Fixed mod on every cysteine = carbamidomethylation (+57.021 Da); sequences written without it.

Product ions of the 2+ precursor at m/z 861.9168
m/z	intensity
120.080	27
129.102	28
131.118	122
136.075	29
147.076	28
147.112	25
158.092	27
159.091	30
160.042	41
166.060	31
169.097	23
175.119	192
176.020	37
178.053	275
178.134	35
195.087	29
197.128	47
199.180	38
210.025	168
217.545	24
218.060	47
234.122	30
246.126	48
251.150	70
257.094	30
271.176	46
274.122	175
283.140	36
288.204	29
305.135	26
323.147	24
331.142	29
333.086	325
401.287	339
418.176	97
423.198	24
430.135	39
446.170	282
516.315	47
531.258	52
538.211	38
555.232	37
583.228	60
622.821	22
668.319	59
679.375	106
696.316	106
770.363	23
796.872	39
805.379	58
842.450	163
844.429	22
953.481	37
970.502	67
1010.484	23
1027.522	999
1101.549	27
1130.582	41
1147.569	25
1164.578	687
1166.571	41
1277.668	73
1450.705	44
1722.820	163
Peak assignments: y8 (1027.522), y9 (1164.578), y3 (401.287), CGD internal (333.086), b4 (446.170), y1 (175.119), b2 (274.122), y6 (842.450), precursor (1722.820), y5 (679.375), b6 (696.316), a4 (418.176), y10 (1277.668), IH internal (251.150), y7 (970.502), a6 (668.319), y13^2 (805.379), a2 (246.126), CG internal (218.060), y4 (516.315), y2-17 (271.176), y13-17^2 (796.872), y7-17 (953.481), Y immonium (136.075), y2 (288.204), HG internal (195.087), b3 (331.142), y1-17 (158.092), y9-17 (1147.569), GDIH internal (423.198), HGQ internal (323.147), y8-17 (1010.484)
Possible identities:
1) ICGDIHGQYYDLLR: 0.99
Modified residues: only the fixed ones; Chemical formula: C76H115N21O23S; Error: -0.3 ppm; Intensity explained: 74%; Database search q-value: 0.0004

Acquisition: In terms of species, the sample is from Mus musculus. Sample conditions: strain: C57BL/6J; material: testis; time: 8 weeks of age; extract: calmodulin immunoprecipitation eluate. The proteins underwent trypsin digestion. Mass spectrometer: Q Exactive HF. Peaks come from MaxQuant's processed lists, in which most multiply charged fragments are given as 1+.